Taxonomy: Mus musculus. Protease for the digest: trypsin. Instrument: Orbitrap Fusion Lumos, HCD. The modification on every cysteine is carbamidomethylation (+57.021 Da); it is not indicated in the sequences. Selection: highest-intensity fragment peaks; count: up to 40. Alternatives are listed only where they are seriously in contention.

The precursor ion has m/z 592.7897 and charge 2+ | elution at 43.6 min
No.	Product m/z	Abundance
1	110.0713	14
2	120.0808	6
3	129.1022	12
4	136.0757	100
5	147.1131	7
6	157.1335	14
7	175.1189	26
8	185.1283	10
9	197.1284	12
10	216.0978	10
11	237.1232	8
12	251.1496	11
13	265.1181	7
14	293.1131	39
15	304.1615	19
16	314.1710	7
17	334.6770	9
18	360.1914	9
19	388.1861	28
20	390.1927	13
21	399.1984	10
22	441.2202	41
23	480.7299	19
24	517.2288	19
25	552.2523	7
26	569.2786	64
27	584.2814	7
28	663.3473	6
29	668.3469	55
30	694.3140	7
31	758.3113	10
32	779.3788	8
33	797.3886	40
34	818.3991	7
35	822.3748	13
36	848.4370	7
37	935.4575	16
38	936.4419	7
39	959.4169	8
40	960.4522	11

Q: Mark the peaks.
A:
immonium Y 136.0757
y4 569.2786
y5 668.3469
y3 441.2202
y6 797.3886
int. YE 293.1131
b3 388.1861
y1 175.1189
y2 304.1615
b4 517.2288
y7²⁺ 480.7299
immonium H 110.0713
y6-H2O²⁺ 390.1927
a2 197.1284
y7 960.4522
y6²⁺ 399.1984
y5²⁺ 334.6770
a3 360.1914
y6-H2O 779.3788
y4-NH3 552.2523
int. YE-CO 265.1181

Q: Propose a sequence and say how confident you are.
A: {"(pyro)-QLYEVQHER": 0.99}

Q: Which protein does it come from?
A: 2'-5'-oligoadenylate synthase 1A (Oas1a, P11928), residues 106 to 114 (other genes whose proteins hold it: 2).

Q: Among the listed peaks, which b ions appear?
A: b3 and b4.